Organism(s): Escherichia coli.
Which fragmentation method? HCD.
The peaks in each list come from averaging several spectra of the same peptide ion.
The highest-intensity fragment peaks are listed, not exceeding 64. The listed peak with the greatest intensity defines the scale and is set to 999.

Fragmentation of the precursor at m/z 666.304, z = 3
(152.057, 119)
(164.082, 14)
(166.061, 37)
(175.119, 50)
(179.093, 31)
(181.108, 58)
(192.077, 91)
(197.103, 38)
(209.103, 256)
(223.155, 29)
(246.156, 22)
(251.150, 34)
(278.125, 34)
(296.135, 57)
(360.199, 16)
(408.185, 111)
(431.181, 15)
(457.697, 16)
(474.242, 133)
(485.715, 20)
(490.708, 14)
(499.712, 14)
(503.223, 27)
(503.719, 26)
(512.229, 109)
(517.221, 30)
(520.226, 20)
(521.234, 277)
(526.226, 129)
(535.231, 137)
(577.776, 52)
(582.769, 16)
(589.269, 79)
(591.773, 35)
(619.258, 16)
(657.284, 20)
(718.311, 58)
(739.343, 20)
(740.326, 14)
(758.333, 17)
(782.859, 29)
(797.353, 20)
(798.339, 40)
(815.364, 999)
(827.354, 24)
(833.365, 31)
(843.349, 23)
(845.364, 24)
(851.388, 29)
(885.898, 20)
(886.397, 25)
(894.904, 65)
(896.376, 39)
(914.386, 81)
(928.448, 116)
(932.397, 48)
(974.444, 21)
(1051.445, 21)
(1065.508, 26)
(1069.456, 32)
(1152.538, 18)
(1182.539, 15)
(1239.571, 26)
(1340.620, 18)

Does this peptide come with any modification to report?
No reportable modification.

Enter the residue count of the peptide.
18 amino acid residues.

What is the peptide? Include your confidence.
AHSHSHTSSHLPEDNNAR [0.99]

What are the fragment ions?
175.119 y1, 246.156 y2, 360.199 y3, 474.242 y4, 589.269 y5, 718.311 y6, 815.364 y7, 408.185 y7(2+), 928.448 y8, 1065.508 y9, 1152.538 y10, 1239.571 y11, 1340.620 y12, 739.343 y13(2+), 782.859 y14(2+), 851.388 y15(2+), 894.904 y16(2+), 209.103 b2, 296.135 b3, 520.226 b5, 657.284 b6, 758.333 b7, 845.364 b8, 932.397 b9, 1069.456 b10, 535.231 b10(2+), 1182.539 b11, 591.773 b11(2+), 797.353 y7-H2O, 798.339 y7-NH3, 885.898 y16-H2O(2+), 886.397 y16-NH3(2+), 278.125 b3-H2O, 740.326 b7-H2O, 827.354 b8-H2O, 914.386 b9-H2O, 457.697 b9-H2O(2+), 1051.445 b10-H2O, 526.226 b10-H2O(2+), 582.769 b11-H2O(2+), 181.108 a2, 223.155 int. HL-CO, 251.150 int. HL

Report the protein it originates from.
Zinc transporter ZitB (zitB, P75757), residues 2 to 19.

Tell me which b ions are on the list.
b2, b3, b5, b6, b7, b8, b9, b10 and b11.

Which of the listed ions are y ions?
y1, y2, y3, y4, y5, y6, y7, y8, y9, y10, y11, y12, y13, y14, y15 and y16.

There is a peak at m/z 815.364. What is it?
That's y7 at m/z 815.364, in other words the last 7 residues (PEDNNAR), charge 1+.